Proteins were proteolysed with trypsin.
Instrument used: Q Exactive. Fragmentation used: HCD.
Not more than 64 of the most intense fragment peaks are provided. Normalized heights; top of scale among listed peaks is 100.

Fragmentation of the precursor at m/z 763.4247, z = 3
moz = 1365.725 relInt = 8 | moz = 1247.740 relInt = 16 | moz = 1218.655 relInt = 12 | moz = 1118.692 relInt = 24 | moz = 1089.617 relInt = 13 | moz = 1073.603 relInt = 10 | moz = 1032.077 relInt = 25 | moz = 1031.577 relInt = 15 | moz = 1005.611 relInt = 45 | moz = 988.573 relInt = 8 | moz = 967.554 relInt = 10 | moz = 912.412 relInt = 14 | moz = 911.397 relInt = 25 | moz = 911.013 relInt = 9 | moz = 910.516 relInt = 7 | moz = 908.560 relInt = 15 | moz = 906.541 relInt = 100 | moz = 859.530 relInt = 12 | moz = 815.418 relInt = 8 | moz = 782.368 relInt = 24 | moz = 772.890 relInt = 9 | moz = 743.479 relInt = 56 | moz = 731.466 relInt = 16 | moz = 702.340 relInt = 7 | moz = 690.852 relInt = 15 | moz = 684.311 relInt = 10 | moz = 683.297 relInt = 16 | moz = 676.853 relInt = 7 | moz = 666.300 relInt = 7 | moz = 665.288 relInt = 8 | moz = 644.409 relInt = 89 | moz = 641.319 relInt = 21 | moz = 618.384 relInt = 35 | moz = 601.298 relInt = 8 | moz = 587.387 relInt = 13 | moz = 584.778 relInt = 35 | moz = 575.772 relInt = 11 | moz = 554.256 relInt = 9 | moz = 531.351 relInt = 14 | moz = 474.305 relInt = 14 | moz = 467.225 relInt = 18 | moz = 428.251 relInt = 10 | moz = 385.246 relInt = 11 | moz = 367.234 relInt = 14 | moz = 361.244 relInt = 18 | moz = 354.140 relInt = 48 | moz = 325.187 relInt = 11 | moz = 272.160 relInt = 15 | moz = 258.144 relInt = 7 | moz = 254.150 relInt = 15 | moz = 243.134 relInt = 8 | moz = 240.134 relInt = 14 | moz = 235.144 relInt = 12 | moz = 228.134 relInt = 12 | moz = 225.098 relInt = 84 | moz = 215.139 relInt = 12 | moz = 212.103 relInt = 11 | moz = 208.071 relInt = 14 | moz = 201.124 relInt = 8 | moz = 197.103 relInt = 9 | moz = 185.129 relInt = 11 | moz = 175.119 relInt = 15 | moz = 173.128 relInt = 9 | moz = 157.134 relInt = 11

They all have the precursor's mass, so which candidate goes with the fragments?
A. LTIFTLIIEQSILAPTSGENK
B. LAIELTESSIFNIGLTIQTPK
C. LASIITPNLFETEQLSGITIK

Candidate C: LASIITPNLFETEQLSGITIK. For the b and y ions, the match counts are 1 for A, 1 for B and 12 for C.

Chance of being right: 90%
Fragment annotation: a2 at 157.134, b2 at 185.129, int(LSG-18) at 240.134, b3-18 at 254.150, int(LSG) at 258.144, b3 at 272.160, int(PNL) at 325.187, y3 at 361.244, b4-18 at 367.234, b4 at 385.246, y5 at 531.351, int(PNLFE) at 601.298, y6 at 618.384, y7 at 731.466, y8 at 859.530, b9-17 at 906.541, y9 at 988.573, y10 at 1089.617, y11 at 1218.655, y12 at 1365.725
Probable co-eluting peptide: SHELSEVEKELVYVGLSLVR, charge 3, m/z 762.75; its peaks: y1 at 175.119, b2 at 225.098, b3 at 354.140, b4 at 467.225, y4 at 474.305, b5 at 554.256, y5 at 587.387, y6 at 644.409, b6 at 683.297, y7 at 743.479, b7 at 782.368, y9 at 1005.611, y10 at 1118.692, y11 at 1247.740